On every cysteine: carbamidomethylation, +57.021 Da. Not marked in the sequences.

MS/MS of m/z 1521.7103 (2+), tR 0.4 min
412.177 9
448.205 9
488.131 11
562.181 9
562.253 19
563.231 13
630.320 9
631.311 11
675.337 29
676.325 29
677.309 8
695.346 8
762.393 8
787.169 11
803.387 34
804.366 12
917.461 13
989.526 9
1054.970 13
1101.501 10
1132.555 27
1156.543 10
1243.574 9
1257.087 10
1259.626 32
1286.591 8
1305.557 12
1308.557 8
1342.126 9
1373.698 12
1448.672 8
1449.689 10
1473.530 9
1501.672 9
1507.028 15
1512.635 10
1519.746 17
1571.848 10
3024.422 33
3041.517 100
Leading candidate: DLLSTYEYDGDNSPVIQGSALGALN(+0.98)GDEK
Est. probability: 0.85
Close rivals: none found
Mods: deamidation on N25
Elemental formula: C130H200N32O52
Calculated monoisotopic mass: 3041.3989 Da
Backbone bonds with an ion: 8 of 28
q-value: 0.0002
From protein: Elongation factor Tu (tuf, A0A3M7TJ53)
Protein's organism: Chryseobacterium nematophagum
Stretches of unproven order: D1-T5, Y6-V15, I16-Q17, G18-A20, G22-A23, G26-K29
Assigned peaks:
m/z 448.205: y4
m/z 563.231: y5
m/z 675.337: b6-H2O
m/z 676.325: y6
m/z 804.366: y8
m/z 917.461: y9
m/z 1132.555: y12
m/z 1243.574: y13-NH3
m/z 1257.087: y24++
m/z 1342.126: y26-H2O++
m/z 1373.698: y14

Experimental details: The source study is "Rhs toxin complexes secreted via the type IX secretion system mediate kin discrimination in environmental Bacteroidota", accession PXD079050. The specimen is from Chryseobacterium nematophagum. Sample details: material: culture supernatant (secreted proteins); time: overnight culture; extract: TCA precipitation. Protein digestion was performed with trypsin. The instrument used was timsTOF HT.